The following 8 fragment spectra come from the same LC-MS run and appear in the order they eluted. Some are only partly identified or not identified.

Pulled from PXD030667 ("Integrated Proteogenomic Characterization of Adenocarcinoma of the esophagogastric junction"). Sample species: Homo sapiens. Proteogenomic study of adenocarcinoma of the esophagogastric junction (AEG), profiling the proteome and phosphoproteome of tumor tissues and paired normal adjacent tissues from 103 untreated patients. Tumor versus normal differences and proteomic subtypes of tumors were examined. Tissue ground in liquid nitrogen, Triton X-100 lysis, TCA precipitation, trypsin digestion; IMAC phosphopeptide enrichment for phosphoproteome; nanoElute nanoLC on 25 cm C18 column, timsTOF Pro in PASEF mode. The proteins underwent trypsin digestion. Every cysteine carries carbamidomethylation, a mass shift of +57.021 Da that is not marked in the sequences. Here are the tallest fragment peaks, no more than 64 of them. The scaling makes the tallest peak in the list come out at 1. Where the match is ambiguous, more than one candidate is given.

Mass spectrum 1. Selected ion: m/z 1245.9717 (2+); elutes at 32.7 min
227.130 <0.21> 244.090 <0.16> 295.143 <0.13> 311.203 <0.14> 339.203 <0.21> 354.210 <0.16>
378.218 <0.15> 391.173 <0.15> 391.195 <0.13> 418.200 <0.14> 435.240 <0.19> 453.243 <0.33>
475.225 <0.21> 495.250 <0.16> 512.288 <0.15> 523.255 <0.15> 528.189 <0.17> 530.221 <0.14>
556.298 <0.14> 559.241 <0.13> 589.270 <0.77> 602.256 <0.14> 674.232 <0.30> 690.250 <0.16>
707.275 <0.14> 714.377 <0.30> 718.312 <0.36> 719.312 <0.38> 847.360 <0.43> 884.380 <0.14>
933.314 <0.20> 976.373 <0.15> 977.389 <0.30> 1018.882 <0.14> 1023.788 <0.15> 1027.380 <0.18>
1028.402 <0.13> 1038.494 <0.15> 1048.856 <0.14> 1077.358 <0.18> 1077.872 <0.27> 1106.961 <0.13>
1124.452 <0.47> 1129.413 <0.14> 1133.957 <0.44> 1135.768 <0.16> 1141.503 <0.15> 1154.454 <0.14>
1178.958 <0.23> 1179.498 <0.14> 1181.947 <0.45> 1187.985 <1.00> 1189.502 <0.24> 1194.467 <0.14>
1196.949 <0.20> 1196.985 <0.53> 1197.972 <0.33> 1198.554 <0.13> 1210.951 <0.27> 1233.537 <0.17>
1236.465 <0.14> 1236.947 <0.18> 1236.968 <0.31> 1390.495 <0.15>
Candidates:
- AGPLGGSS(+79.97)YEEEEEEEEGGGGGER | 0.35
- AGPLGGSSY(+79.97)EEEEEEEEGGGGGER | 0.30
- AGPLGGS(+79.97)SYEEEEEEEEGGGGGER | 0.25
These differ only in where the modification sits.
Taxon: Homo sapiens
Explained peaks (best match):
- 418.200: y(4)
- 475.225: y(5)
- 589.270: y(7)
- 718.312: y(8)
- 847.360: y(9)
- 1181.947: y(22)++
- 339.203: b(4)
- 453.243: b(6)
- 707.275: b(8)
- 378.218: b(5)-H2O
- 435.240: b(6)-H2O
- 1196.985: prec-H3PO4++
- 1236.968: prec-H2O++

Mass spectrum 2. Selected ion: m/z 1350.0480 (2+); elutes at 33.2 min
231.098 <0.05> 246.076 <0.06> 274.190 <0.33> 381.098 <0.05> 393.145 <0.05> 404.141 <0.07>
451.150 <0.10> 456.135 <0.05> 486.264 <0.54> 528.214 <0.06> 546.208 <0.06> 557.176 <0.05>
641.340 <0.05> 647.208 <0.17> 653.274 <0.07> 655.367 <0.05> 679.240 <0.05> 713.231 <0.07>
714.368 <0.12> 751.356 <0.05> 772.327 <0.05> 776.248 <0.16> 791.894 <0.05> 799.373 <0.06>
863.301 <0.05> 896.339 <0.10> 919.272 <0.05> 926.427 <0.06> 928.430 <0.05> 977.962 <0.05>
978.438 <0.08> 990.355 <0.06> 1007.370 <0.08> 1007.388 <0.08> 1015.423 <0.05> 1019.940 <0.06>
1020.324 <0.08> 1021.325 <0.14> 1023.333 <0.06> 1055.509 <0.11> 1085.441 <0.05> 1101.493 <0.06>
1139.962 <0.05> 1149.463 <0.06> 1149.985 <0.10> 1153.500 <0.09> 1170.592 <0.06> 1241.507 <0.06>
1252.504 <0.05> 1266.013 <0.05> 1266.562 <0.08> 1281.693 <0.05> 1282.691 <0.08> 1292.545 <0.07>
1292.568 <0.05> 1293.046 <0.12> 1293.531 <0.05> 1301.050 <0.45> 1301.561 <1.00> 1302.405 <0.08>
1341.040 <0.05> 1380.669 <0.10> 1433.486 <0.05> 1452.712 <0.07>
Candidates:
- TGEDEDEEDNDALLKENES(+79.97)PDVR | 0.90
Matched intensity: 58%; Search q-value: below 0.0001; Taxon: Homo sapiens
Explained peaks:
- 274.190: y(2)
- 486.264: y(4)
- 653.274: y(5)
- 896.339: y(7)
- 1153.500: y(9)
- 1266.562: y(10)
- 647.208: b(6)
- 776.248: b(7)
- 1020.324: b(9)
- 1433.486: b(13)
- 1007.388: y(8)-H2O
- 1055.509: y(9)-H3PO4
- 1281.693: y(11)-H3PO4
- 641.340: y(11)-H3PO4++
- 977.962: y(17)-H3PO4++
- 1139.962: y(19)-H2O++
- 1302.405: b(12)-H2O
- 1015.423: b(18)-NH3++
- 1301.050: prec-H3PO4++
- 1341.040: prec-H2O++
- 1282.691: y(11)-H3PO4 13C
- 1301.561: prec-H3PO4++ 13C

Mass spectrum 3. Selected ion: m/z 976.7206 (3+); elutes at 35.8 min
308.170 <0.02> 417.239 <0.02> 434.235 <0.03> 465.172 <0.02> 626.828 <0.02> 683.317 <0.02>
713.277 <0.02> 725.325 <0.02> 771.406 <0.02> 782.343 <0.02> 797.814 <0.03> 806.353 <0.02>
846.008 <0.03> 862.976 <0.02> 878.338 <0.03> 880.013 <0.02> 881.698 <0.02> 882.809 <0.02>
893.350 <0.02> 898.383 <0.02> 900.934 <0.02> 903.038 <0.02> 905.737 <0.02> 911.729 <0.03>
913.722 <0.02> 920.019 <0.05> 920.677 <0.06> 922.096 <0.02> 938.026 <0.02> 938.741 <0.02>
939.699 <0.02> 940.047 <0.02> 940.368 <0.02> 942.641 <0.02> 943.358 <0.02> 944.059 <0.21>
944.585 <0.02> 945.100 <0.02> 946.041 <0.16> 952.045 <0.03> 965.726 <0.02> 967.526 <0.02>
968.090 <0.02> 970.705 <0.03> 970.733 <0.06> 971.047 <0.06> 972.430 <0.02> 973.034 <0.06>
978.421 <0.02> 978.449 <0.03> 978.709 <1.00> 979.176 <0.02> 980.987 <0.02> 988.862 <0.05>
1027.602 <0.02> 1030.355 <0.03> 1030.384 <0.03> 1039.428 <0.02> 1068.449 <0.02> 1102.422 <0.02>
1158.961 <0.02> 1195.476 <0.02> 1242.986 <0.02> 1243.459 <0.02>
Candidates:
- IGHHS(+79.97)TSDDSSAYRS(+79.97)VDEVNYWDK | 0.50
- IGHHS(+79.97)TSDDSS(+79.97)AYRSVDEVNYWDK | 0.05
- IGHHS(+79.97)TSDDS(+79.97)SAYRSVDEVNYWDK | 0.05
- IGHHSTS(+79.97)DDSSAYRS(+79.97)VDEVNYWDK | 0.05
These differ only in where the modification sits.
Explained peaks (best match):
- 725.325: y(5)
- 1068.449: y(8)
- 1158.961: y(19)++
- 920.019: y(22)+++
- 308.170: b(3)
- 713.277: b(6)
- 1030.355: b(9)
- 797.814: b(14)++
- 1102.422: b(19)++
- 944.059: prec-H3PO4+++
- 970.705: prec-H2O+++
- 971.047: prec-NH3+++

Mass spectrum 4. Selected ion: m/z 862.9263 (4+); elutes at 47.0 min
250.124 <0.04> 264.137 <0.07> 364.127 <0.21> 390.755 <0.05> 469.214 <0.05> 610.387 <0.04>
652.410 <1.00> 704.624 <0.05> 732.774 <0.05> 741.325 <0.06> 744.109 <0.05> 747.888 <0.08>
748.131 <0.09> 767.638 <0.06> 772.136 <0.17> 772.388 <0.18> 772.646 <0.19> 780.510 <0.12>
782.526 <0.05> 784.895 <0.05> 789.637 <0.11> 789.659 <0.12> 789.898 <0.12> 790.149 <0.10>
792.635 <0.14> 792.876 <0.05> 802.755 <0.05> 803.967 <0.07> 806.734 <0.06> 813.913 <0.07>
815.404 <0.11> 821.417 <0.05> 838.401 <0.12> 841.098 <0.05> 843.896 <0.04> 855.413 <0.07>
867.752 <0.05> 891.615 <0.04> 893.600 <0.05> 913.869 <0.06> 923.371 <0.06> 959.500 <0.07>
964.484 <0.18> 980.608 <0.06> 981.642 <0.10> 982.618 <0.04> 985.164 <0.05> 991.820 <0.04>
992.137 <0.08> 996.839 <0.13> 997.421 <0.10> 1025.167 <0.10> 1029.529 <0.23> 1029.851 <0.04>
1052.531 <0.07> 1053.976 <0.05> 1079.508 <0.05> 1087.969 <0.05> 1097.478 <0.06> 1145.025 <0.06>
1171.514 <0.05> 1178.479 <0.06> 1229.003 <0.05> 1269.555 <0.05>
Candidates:
- VPS(+79.97)PPPTGDDGGGGGREETPTEGGALSLKPGLPIR | 0.70
- VPSPPPTGDDGGGGGREET(+79.97)PTEGGALSLKPGLPIR | 0.10
These differ only in where the modification sits.
Explained peaks (best match):
- 652.410: y(6)
- 780.510: y(7)
- 390.755: y(7)++
- 893.600: y(8)
- 980.608: y(9)
- 802.755: y(25)+++
- 841.098: y(26)+++
- 964.484: y(30)+++
- 996.839: y(31)+++
- 772.136: y(32)++++
- 364.127: b(3)
- 1178.479: b(25)++
- 913.869: b(19)-NH3++
- 1269.555: b(27)-H2O++
- 772.388: y(32)++++ 13C
- 772.646: y(32)++++ 13C2

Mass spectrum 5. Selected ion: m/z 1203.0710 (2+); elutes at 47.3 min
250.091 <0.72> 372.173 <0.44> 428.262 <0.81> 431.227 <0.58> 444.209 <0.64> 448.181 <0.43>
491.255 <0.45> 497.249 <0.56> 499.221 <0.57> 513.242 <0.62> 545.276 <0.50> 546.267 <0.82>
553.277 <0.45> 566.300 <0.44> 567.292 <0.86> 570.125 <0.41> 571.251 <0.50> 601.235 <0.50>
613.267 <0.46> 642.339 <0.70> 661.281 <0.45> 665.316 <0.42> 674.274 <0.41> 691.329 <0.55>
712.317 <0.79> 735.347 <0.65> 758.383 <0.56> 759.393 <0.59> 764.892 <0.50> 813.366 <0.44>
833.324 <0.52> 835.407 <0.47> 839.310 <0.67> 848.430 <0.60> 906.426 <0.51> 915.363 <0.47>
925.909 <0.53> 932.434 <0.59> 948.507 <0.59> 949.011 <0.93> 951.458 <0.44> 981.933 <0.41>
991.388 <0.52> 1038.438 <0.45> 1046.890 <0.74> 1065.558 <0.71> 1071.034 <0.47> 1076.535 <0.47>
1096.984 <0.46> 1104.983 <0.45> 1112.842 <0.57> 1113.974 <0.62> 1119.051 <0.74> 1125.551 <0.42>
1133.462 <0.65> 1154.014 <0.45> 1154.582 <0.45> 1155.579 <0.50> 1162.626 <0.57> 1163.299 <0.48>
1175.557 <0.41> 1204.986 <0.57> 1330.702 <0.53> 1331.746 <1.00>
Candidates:
- GDGVT(+79.97)PPAGTAAPAPPPLSQDVPGR | 0.85
Matched intensity: 15%; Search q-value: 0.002; Taxon: Homo sapiens
Explained peaks:
- 428.262: y(4)
- 758.383: y(7)
- 1162.626: y(11)
- 1330.702: y(13)
- 948.507: y(20)++
- 835.407: b(10)-H3PO4
- 915.363: b(10)-H2O
- 906.426: b(11)-H3PO4
- 949.011: y(20)++ 13C

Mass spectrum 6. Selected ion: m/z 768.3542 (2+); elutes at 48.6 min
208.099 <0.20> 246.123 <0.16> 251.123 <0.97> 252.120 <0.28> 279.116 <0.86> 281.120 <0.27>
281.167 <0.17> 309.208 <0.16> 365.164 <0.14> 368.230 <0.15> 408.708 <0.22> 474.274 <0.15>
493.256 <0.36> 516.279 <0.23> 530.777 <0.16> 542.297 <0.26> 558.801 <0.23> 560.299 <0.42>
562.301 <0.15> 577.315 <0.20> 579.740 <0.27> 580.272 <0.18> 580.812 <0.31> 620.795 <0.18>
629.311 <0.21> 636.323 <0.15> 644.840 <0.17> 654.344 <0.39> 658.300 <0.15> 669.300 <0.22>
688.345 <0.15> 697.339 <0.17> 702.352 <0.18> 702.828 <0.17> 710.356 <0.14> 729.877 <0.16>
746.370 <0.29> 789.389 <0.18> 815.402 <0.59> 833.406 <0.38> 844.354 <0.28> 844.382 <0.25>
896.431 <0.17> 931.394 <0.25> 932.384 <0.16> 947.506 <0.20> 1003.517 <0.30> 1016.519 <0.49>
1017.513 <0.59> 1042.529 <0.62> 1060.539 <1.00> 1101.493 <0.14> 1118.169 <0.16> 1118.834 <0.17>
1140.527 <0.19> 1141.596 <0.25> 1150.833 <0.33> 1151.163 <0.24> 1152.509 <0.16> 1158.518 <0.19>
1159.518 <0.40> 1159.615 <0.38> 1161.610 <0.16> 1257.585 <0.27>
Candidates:
- MFVGGLSWDTS(+79.97)KK | 0.60
- MFVGGLSWDT(+79.97)SKK | 0.35
These differ only in where the modification sits.
Taxon: Homo sapiens
Explained peaks (best match):
- 844.354: y(6)
- 931.394: y(7)
- 1101.493: y(9)
- 1158.518: y(10)
- 1257.585: y(11)
- 702.828: y(12)++
- 279.116: b(2)
- 560.299: y(5)-H3PO4
- 833.406: y(7)-H3PO4
- 1003.517: y(9)-H3PO4
- 1060.539: y(10)-H3PO4
- 530.777: y(10)-H3PO4++
- 1159.615: y(11)-H3PO4
- 251.123: a(2)

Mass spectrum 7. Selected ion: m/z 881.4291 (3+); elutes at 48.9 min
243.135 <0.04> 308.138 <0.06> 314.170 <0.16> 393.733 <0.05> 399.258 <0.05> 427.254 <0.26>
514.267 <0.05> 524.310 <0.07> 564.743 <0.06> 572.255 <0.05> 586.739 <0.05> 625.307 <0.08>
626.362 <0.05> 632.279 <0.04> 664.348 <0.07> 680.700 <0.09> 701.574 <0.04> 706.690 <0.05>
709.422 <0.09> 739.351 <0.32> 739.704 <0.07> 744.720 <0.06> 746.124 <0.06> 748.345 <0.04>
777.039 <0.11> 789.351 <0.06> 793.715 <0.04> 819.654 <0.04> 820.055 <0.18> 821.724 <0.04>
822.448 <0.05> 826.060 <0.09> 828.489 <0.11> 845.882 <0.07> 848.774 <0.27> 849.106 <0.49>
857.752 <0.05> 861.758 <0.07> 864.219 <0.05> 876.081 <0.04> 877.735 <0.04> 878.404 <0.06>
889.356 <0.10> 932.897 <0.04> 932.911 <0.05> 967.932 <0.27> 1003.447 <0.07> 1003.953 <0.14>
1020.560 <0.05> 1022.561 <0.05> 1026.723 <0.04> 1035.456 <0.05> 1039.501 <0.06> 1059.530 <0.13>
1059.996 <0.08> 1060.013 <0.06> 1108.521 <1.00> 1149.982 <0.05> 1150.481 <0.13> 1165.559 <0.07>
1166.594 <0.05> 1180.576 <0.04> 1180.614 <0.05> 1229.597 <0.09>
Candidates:
- ALELPLAASSIPRPRT(+79.97)PS(+79.97)PESHR | 0.55
- ALELPLAAS(+79.97)SIPRPRTPS(+79.97)PESHR | 0.15
- ALELPLAASS(+79.97)IPRPRTPS(+79.97)PESHR | 0.10
These differ only in where the modification sits.
Explained peaks (best match):
- 625.307: y(5)
- 889.356: y(7)
- 967.932: y(16)++
- 1003.447: y(17)++
- 1059.996: y(18)++
- 1108.521: y(19)++
- 777.039: y(20)+++
- 1229.597: y(21)++
- 820.055: y(21)+++
- 857.752: y(22)+++
- 314.170: b(3)
- 427.254: b(4)
- 524.310: b(5)
- 564.743: y(9)-H3PO4++
- 1059.530: y(19)-H3PO4++
- 1180.614: y(21)-H3PO4++
- 828.489: b(16)-H3PO4++
- 399.258: a(4)
- 848.774: prec-H3PO4+++
- 243.135: internal LE
- 849.106: prec-H3PO4+++ 13C
- 1003.953: y(17)++ 13C

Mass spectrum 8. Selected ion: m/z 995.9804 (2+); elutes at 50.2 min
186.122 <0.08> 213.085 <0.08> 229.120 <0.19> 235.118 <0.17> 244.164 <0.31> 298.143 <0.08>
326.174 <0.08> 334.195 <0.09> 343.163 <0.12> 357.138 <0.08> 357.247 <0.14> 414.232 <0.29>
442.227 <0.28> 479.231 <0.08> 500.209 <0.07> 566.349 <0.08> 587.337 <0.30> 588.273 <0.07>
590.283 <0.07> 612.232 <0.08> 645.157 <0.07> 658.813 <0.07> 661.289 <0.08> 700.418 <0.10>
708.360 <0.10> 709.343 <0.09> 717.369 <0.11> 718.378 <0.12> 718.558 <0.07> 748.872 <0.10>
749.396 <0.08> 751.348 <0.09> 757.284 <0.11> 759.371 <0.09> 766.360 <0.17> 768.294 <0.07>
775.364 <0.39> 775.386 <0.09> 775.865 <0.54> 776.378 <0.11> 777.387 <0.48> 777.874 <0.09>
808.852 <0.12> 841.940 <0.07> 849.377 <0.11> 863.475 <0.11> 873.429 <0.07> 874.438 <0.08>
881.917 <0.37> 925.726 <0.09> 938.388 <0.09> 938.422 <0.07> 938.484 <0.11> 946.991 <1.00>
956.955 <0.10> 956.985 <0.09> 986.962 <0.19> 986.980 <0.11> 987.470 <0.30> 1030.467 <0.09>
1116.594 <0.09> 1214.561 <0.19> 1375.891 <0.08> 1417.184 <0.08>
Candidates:
- LDNVPHTPS(+79.97)SYIETLPK | 0.50
- LDNVPHTPSS(+79.97)YIETLPK | 0.45
These differ only in where the modification sits.
Taxon: Homo sapiens
Explained peaks (best match):
- 244.164: y(2)
- 357.247: y(3)
- 587.337: y(5)
- 700.418: y(6)
- 863.475: y(7)
- 1214.561: y(10)
- 775.364: y(13)++
- 881.917: y(15)++
- 229.120: b(2)
- 343.163: b(3)
- 442.227: b(4)
- 777.387: b(7)
- 874.438: b(8)
- 1116.594: y(10)-H3PO4
- 766.360: y(13)-H2O++
- 759.371: b(7)-H2O
- 808.852: b(14)-H2O++
- 414.232: a(4)
- 946.991: prec-H3PO4++
- 986.980: prec-H2O++
- 987.470: prec-NH3++
- 235.118: internal PH
- 775.865: y(13)++ 13C